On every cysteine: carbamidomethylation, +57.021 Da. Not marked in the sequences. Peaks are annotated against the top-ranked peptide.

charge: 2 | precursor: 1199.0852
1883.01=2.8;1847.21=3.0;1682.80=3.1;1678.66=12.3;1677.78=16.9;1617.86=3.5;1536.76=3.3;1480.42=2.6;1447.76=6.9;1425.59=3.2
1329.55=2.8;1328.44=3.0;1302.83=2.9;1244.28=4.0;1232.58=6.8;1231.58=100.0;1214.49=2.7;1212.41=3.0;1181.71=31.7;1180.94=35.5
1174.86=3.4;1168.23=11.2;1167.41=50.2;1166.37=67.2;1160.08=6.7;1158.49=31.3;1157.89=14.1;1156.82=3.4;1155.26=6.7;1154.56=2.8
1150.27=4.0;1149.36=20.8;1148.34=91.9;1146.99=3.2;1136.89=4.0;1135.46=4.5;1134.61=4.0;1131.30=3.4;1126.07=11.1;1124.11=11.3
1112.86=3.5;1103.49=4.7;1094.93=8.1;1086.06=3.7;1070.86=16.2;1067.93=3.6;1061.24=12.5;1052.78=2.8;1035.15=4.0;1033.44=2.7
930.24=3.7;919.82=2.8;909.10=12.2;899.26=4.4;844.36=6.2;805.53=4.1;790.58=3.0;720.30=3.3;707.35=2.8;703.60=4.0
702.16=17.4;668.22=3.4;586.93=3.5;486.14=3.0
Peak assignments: y_11 at 1231.58 | y_13 +TD at 1447.76 | y_15 +TE at 1677.78 | y_19++ at 1070.86 | b_6 at 720.30 | b_10 at 1166.37 | b_14 at 1536.76 | y_7-NH3 at 844.36 | y_11-NH3 at 1214.49 | b_6-H2O at 702.16 | b_9-H2O at 1033.44 | b_10-H2O at 1148.34 | b_10 iso1 at 1167.41 | y_11 iso1 at 1232.58 | y_15 iso1 at 1678.66
Best candidate: EKPSYDTETDPSEGLM[Oxidation]NVLKK, highly likely
Mods: oxidation on M16; Calculated monoisotopic mass: 2396.1417 Da; Bond coverage: 5 of 20; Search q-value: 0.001; Source protein: Calcyclin-binding protein (CACYBP, Q9HB71); Species: Homo sapiens; Observed mass: 2396.156 Da

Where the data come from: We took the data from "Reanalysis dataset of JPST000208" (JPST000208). Species sampled: Homo sapiens. Conditions of this sample: material: cultured cells; health: colorectal cancer; mixed cell lines: SW480 (non-metastatic) and SW620 (metastatic). The proteins underwent trypsin digestion. The peptides were measured on LTQ Orbitrap Velos. Fragment masses are of low resolution, good to about 0.5 m/z.